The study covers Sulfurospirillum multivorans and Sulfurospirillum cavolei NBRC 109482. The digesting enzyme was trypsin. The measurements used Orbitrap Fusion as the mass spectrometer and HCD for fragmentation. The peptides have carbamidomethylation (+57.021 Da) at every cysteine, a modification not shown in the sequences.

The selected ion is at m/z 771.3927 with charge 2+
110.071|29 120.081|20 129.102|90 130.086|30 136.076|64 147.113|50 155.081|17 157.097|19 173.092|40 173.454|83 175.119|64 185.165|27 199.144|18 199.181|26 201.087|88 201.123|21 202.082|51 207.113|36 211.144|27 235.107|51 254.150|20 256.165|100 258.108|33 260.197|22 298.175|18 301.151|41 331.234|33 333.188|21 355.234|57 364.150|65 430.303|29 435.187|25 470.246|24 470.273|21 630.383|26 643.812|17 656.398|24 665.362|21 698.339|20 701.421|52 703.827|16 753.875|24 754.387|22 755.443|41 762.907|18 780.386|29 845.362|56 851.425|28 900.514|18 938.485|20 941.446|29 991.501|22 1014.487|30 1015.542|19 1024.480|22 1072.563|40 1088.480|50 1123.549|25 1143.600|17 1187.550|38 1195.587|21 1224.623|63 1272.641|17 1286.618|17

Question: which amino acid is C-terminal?
Arginine [R].

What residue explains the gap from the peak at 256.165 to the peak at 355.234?
Difference 99.069, in line with valine (V) (residue mass 99.068).

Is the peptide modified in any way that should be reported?
Yes, the peptide is modified: oxidation on M6.

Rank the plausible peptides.
GVVVVM[+15.9949]NDEIHSAR (prob. 99%)

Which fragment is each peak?
110.071,Imm-H
129.102,a2
157.097,b2
175.119,y1
256.165,b3
333.188,y3
355.234,b4
470.246,y4
643.812,y11^2
941.446,y8
1024.480,y9-64
1088.480,y9
1123.549,y10-64
1187.550,y10
1286.618,y11

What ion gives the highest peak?
The peak at m/z 256.165 is assigned to b3, which represents the first 3 residues (GVV), charge 1+.

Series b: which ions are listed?
b2, b3 and b4.